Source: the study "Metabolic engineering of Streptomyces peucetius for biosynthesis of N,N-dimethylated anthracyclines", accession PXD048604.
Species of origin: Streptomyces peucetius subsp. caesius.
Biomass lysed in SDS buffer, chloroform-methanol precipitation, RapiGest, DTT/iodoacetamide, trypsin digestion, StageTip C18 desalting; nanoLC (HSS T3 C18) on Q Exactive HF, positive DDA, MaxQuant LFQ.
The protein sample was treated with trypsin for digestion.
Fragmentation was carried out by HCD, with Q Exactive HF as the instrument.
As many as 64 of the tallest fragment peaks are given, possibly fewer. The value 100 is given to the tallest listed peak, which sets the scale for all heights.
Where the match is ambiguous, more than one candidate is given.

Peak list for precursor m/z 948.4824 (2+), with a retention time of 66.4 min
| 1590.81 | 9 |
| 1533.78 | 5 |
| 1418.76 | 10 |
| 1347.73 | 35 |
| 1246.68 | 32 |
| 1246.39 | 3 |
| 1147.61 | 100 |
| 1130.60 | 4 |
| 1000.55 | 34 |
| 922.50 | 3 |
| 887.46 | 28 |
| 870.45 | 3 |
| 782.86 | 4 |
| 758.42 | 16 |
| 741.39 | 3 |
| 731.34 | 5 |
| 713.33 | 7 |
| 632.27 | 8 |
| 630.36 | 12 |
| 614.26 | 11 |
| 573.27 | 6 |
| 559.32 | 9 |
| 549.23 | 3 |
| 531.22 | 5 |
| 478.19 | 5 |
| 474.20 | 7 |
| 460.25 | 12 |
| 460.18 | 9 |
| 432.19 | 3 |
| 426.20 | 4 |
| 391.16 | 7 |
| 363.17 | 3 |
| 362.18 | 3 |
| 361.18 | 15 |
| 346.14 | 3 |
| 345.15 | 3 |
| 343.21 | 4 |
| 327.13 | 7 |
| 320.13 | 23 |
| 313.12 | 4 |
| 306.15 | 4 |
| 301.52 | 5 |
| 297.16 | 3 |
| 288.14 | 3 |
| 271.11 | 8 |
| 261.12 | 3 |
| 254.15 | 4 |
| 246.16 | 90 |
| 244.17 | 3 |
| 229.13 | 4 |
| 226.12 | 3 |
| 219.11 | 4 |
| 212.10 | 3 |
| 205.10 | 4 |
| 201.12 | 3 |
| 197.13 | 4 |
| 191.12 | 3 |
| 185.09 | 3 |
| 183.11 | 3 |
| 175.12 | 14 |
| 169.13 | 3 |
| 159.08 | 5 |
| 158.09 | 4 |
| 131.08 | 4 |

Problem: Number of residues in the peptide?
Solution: Number of residues: 18.

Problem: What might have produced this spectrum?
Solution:
  SAFGDATVFLEQAVVDAR	confident, 99%

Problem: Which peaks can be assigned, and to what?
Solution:
  1147.61 y10
  246.16 y2
  1347.73 y12
  1000.55 y9
  1246.68 y11
  887.46 y8
  320.13 int(FGD)
  758.42 y7
  361.18 y3
  175.12 y1
  460.25 y4
  630.36 y6
  1418.76 y13
  559.32 y5
  460.18 b5-H2O
  1590.81 y15
  632.27 b7-H2O
  391.16 int(AFGD)
  159.08 b2
  731.34 b8-H2O
  1533.78 y14
  531.22 b6-H2O
  478.19 b5
  229.13 y2-NH3
  131.08 a2
  306.15 b3
  158.09 y1-NH3
  205.10 int(FG)
  1130.60 y10-NH3
  219.11 int(AF)
  741.39 y7-NH3
  201.12 int(TV)
  549.23 b6
  191.12 int(AF-CO)
  363.17 b4
  183.11 int(TV-H2O)
  288.14 b3-H2O

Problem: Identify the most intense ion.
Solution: m/z 1147.61 represents y10, namely the last 10 residues (FLEQAVVDAR), charge 1+.

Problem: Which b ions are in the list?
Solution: b2, b3, b4, b5 and b6.

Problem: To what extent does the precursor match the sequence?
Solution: The theoretical m/z is 948.4785, which gives an error of +4.1 ppm.

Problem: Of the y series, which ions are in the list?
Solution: y1, y2, y3, y4, y5, y6, y7, y8, y9, y10, y11, y12, y13, y14 and y15.